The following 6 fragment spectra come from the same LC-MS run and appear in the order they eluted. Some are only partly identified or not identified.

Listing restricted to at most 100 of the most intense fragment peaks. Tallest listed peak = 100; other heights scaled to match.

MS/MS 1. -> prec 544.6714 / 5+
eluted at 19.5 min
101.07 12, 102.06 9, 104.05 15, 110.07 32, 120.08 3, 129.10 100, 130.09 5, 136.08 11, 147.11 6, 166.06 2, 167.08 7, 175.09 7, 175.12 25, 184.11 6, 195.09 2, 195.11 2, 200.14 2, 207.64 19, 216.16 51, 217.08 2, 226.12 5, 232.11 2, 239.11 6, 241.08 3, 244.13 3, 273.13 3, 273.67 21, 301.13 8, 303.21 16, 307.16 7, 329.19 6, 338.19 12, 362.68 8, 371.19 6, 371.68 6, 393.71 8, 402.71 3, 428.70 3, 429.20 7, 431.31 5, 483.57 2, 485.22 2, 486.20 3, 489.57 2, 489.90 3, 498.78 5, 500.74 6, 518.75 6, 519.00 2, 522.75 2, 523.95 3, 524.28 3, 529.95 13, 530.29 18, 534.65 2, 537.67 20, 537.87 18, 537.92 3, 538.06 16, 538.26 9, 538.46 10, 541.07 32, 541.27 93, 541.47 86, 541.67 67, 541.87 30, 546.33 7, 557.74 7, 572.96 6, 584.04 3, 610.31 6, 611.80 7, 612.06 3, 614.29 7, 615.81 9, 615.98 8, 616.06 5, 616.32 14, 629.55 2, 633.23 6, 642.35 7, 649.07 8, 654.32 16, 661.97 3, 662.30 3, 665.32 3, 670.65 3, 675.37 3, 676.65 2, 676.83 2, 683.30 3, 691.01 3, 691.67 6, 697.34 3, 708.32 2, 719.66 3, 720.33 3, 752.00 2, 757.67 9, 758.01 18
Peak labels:
ion	m/z
a1	101.07
imm E	102.06
imm M	104.05
y1	175.12
y3-NH3²⁺	207.64
y3²⁺	216.16
a2	232.11
y4²⁺	273.67
y2	303.21
b5-H2O²⁺	307.16
y5-H2O²⁺	329.19
y5²⁺	338.19
b6-H2O²⁺	371.19
b6-NH3²⁺	371.68
y6-H2O²⁺	393.71
y6²⁺	402.71
b7-H2O²⁺	428.70
b7-NH3²⁺	429.20
y3	431.31
b4-H2O	485.22
b4-NH3	486.20
y8-H2O²⁺	522.75
y12³⁺	529.95
y12³⁺ 13C	530.29
prec-H2O⁵⁺	541.07
prec-NH3⁵⁺	541.27
prec-NH3⁵⁺ 13C	541.47
prec-NH3⁵⁺ 13C2	541.67
prec-NH3⁵⁺ 13C3	541.87
y4	546.33
b9-H2O²⁺	557.74
y13³⁺	572.96
b5-NH3	614.29
y14³⁺	615.98
y14³⁺ 13C	616.32
y15³⁺	654.32
y5	675.37
Best candidate: QMKDKQDEEQRLKEEEEDKKR
Estimated probability: 99%
Chemical formula: C110H187N35O43S
Neutral mass: 2718.321 Da

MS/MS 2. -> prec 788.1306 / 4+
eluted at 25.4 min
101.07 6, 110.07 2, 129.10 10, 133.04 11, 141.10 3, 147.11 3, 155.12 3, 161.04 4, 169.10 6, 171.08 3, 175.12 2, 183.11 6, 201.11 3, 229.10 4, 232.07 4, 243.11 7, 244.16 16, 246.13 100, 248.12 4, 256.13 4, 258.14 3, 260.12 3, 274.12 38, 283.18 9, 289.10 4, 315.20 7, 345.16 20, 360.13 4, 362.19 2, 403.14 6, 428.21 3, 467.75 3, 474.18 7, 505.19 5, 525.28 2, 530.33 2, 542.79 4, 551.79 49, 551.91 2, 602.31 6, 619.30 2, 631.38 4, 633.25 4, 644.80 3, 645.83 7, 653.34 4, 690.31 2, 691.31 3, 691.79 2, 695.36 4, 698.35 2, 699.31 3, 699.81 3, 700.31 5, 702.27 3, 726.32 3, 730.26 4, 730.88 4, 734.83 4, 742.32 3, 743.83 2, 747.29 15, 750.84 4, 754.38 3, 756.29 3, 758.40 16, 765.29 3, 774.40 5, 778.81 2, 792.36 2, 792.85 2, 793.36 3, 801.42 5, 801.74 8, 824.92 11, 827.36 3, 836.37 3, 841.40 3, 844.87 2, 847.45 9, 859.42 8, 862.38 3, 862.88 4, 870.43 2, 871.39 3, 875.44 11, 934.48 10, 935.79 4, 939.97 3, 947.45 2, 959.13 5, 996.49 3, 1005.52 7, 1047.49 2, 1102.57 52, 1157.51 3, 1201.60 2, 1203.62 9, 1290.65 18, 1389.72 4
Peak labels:
ion	m/z
imm Q	101.07
y1-H2O	129.10
a1	133.04
internal PA-CO	141.10
y1	147.11
internal PA	169.10
internal AC(+57.02)	232.07
internal QN	243.11
y2	244.16
a2	246.13
internal PAS	256.13
internal SAV	258.14
internal TSA	260.12
b2	274.12
internal PGK	283.18
internal C(+57.02)Q	289.10
y3	315.20
b3	345.16
internal AC(+57.02)Q	360.13
internal C(+57.02)QN	403.14
y9²⁺	467.75
internal AC(+57.02)QN	474.18
b4	505.19
internal PGKQN	525.28
y5	530.33
y11-H2O²⁺	542.79
y11²⁺	551.79
y12²⁺	602.31
y6	631.38
b5	633.25
y13²⁺	645.83
internal PGKQNQ	653.34
b12-H2O²⁺	691.31
b12-NH3²⁺	691.79
y14²⁺	695.36
b12²⁺	700.31
b6-NH3	730.26
y15²⁺	730.88
b13-NH3²⁺	742.32
b6	747.29
b13²⁺	750.84
y16²⁺	774.40
b14-H2O²⁺	792.36
b14-NH3²⁺	792.85
y24³⁺	801.42
y17²⁺	824.92
b15-NH3²⁺	836.37
b15²⁺	844.87
y8	847.45
b16-H2O²⁺	871.39
y18²⁺	875.44
y9	934.48
y28³⁺	959.13
y20²⁺	996.49
y10	1005.52
y11	1102.57
b10	1157.51
y24²⁺	1201.60
y12	1203.62
y13	1290.65
y14	1389.72
Best candidate: C(+57.02)IAC(+57.02)QNPGKQNQTTSAVSTPASSETSKAPK as its M+1 isotope
Estimated probability: 90%
Chemical formula: C127H214N40O49S2
Neutral mass: 3148.493 Da (M+1 peak)

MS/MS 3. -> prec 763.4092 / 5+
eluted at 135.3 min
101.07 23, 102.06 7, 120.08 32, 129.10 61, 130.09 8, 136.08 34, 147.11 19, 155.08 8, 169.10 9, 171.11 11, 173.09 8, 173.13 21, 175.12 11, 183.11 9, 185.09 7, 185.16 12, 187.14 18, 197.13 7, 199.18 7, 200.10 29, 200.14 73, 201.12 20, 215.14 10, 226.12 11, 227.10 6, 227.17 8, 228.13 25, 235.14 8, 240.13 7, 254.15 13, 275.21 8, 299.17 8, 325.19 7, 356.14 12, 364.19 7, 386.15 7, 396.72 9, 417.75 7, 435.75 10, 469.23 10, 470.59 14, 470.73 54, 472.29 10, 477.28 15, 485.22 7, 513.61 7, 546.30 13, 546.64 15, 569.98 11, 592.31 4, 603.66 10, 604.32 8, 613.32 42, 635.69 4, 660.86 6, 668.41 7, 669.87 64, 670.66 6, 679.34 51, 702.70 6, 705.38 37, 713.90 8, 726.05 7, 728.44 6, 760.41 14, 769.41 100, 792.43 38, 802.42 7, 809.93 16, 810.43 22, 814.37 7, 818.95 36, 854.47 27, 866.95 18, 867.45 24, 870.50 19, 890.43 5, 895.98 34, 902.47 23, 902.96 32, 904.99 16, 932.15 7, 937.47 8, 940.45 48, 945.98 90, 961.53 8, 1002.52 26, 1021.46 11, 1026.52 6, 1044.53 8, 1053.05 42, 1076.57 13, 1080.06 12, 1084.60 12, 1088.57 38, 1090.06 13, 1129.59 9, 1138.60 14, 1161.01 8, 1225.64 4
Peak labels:
ion	m/z
imm Q	101.07
imm E	102.06
b2-H2O²⁺	120.08
y1-H2O	129.10
y1-NH3	130.09
y1	147.11
internal AT-H2O	155.08
internal VA	171.11
internal AT	173.09
internal VT-CO	173.13
internal VT-H2O	183.11
internal TI-CO	187.14
internal PV	197.13
internal II-CO	199.18
internal AQ	200.10
internal VT	201.12
internal TI	215.14
internal PE	227.10
internal II	227.17
b4-NH3²⁺	228.13
b2-NH3	240.13
y2	275.21
internal AQV	299.17
internal PEE	356.14
y7²⁺	396.72
b8²⁺	435.75
internal PEEI	469.23
b13³⁺	470.59
b4	472.29
y4	477.28
b15³⁺	546.30
b15³⁺ 13C	546.64
b16³⁺	569.98
y5	592.31
b17³⁺	603.66
b11-H2O²⁺	604.32
b11²⁺	613.32
b12-H2O²⁺	660.86
b6	668.41
b12²⁺	669.87
y6	679.34
b13²⁺	705.38
y21³⁺	726.05
b14-H2O²⁺	760.41
b14²⁺	769.41
y7	792.43
y15²⁺	809.93
b15-NH3²⁺	810.43
b15²⁺	818.95
b16²⁺	854.47
y16²⁺	866.95
y16²⁺ 13C	867.45
b8	870.50
b17-H2O²⁺	895.98
y17²⁺	902.47
y17²⁺ 13C	902.96
b17²⁺	904.99
y18-NH3²⁺	937.47
y18²⁺	945.98
b18²⁺	961.53
y19²⁺	1002.52
y20-NH3²⁺	1044.53
y20²⁺	1053.05
y10	1076.57
y21-NH3²⁺	1080.06
y21²⁺	1088.57
y22-NH3²⁺	1129.59
b11	1225.64
Best candidate: KQSKPVTTPEEIAQVATISANGDKEIGNIISDAMKK as its M+1 isotope
Estimated probability: 90%
Chemical formula: C163H279N45O57S
Neutral mass: 3812.010 Da (M+1 peak)

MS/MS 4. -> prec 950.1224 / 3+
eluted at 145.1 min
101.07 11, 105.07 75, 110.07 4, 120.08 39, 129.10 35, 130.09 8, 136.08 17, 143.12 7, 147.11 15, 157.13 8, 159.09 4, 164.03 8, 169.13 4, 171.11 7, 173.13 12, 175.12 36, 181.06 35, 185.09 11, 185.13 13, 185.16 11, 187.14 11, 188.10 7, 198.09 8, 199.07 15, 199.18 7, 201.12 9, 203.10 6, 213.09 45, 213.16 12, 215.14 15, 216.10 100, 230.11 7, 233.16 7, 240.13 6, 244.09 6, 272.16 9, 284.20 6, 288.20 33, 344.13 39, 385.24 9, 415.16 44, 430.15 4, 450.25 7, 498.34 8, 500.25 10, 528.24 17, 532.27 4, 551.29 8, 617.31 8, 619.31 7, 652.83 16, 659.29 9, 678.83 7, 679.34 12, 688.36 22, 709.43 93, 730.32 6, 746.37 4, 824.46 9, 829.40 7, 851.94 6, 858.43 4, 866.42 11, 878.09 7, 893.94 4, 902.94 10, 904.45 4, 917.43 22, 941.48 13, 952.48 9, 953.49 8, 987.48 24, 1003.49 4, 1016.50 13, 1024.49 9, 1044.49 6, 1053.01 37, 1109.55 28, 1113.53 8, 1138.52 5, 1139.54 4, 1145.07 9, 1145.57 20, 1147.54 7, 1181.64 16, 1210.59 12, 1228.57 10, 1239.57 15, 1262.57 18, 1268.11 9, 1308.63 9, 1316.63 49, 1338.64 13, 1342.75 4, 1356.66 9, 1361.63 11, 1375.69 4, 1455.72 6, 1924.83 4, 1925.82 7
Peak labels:
ion	m/z
imm Q	101.07
imm F	120.08
y1	175.12
a2	188.10
b2-H2O	198.09
b2-NH3	199.07
b2	216.10
y2	288.20
internal PDM	344.13
internal PDMA	415.16
y4	498.34
internal PDMAI	528.24
internal PDMAIM	659.29
y11²⁺	678.83
y11²⁺ 13C	679.34
y6	709.43
y7	824.46
y23³⁺	878.09
y8	953.49
y17²⁺	987.48
b10	1044.49
y18²⁺	1053.01
y19²⁺	1109.55
y9	1113.53
y20²⁺	1145.07
y20²⁺ 13C	1145.57
y21²⁺	1210.59
y10	1228.57
y22²⁺	1268.11
y23²⁺	1316.63
y11-H2O	1338.64
y11	1356.66
y12	1455.72
Best candidate: SQPDMAIMAVNSFVKDC(+57.02)EDPNPLIR as its M+1 isotope
Estimated probability: 90%
Chemical formula: C121H195N33O40S3
Neutral mass: 2847.345 Da (M+1 peak)

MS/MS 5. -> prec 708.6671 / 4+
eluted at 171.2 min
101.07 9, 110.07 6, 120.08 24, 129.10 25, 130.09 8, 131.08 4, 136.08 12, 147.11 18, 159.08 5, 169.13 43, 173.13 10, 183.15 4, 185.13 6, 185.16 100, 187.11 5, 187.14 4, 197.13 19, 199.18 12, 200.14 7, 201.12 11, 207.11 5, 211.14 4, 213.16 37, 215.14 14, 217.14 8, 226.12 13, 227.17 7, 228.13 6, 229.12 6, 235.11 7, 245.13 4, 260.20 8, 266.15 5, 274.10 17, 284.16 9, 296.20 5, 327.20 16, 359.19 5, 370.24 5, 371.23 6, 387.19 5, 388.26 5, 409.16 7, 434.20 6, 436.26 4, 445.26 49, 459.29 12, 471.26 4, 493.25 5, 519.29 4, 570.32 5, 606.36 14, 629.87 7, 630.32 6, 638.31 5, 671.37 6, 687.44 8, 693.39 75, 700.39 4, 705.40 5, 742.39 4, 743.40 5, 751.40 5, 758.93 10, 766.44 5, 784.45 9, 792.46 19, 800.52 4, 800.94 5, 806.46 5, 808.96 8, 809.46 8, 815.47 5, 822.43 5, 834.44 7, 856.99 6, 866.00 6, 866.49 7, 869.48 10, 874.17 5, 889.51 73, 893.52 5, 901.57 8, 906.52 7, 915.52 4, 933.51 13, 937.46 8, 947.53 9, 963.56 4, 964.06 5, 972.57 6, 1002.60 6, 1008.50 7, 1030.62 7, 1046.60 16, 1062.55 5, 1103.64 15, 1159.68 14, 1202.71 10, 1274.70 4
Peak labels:
ion	m/z
imm Q	101.07
imm H	110.07
imm F	120.08
y1-H2O	129.10
y1-NH3	130.09
y1	147.11
internal PV-CO	169.13
internal VT-CO	173.13
internal LP-CO	183.15
a2	185.16
internal VS	187.11
internal TL-CO	187.14
internal PV	197.13
internal LL-CO	199.18
internal NL-CO	200.14
internal VT	201.12
internal SF-CO	207.11
internal LP	211.14
b2	213.16
internal TL	215.14
internal LL	227.17
internal NL	228.13
internal LD	229.12
internal SF	235.11
y2	260.20
internal PVS-H2O	266.15
internal PVS	284.16
b3	327.20
y3-H2O	370.24
y3-NH3	371.23
y3	388.26
internal SFAQ	434.20
y8-H2O²⁺	436.26
y8²⁺	445.26
y4	459.29
internal LN(+0.98)NK	471.26
internal NLQH	493.25
y5	606.36
internal PVSFAQ	630.32
y6	693.39
b6	705.40
b13²⁺	758.93
y7	792.46
b14-H2O²⁺	806.46
b14²⁺	815.47
y8	889.51
y16²⁺	893.52
b16-H2O²⁺	906.52
b16²⁺	915.52
b8	933.51
b17-NH3²⁺	963.56
b17-NH3²⁺ 13C	964.06
y9	1002.60
b9	1046.60
y10	1103.64
b10	1159.68
y11	1202.71
b11	1274.70
Best candidate: LVNLQHLDLLN(+0.98)NKLVTLPVSFAQLK
Estimated probability: 70%
Also possible: LVNLQHLDLLNN(+0.98)KLVTLPVSFAQLK (30%)
Neutral mass: 2830.639 Da

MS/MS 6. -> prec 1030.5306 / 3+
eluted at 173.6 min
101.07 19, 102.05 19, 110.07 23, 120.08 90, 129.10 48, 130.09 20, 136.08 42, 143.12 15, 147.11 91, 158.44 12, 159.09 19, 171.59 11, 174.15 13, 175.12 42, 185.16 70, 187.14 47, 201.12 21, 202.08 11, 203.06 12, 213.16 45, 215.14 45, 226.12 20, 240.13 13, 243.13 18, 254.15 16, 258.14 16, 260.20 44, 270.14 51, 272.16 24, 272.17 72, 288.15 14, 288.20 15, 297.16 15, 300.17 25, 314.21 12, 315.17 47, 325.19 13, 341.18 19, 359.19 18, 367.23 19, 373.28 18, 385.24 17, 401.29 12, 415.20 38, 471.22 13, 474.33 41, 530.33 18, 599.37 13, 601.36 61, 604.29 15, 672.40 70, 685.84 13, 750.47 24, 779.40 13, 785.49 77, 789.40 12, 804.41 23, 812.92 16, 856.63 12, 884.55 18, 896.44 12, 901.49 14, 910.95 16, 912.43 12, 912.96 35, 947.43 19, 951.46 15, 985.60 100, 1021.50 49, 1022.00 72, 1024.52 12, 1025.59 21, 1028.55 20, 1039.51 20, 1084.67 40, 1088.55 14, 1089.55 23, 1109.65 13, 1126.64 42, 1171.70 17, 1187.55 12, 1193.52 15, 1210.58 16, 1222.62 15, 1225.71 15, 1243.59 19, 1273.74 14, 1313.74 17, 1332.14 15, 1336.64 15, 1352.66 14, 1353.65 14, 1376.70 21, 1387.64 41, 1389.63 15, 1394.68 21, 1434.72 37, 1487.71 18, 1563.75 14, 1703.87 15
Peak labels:
ion	m/z
imm Q	101.07
imm E	102.05
y1	175.12
a2	185.16
b2	213.16
internal TSV-H2O	270.14
internal TSV	288.15
y2	288.20
internal TVL	314.21
internal TVLA	385.24
y3	401.29
y4	530.33
y5	601.36
y6	672.40
y7	785.49
y8	884.55
y9	985.60
prec-NH3³⁺	1024.52
b9	1028.55
y10	1084.67
y11	1171.70
y23²⁺	1222.62
b12	1387.64
Best candidate: VLVDMSRVQDDEVGDGTTSVTVLAAELLR as its M+1 isotope
Estimated probability: 90%
Chemical formula: C130H222N36O48S
Neutral mass: 3088.570 Da (M+1 peak)

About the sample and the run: The sample comes from Homo sapiens. Conditions of this sample: method: strong cation exchange fractionation; extract: strong cation exchange peptide fraction; fraction: SCX fraction X. Proteins were cut into peptides with trypsin. Fragmentation method: HCD.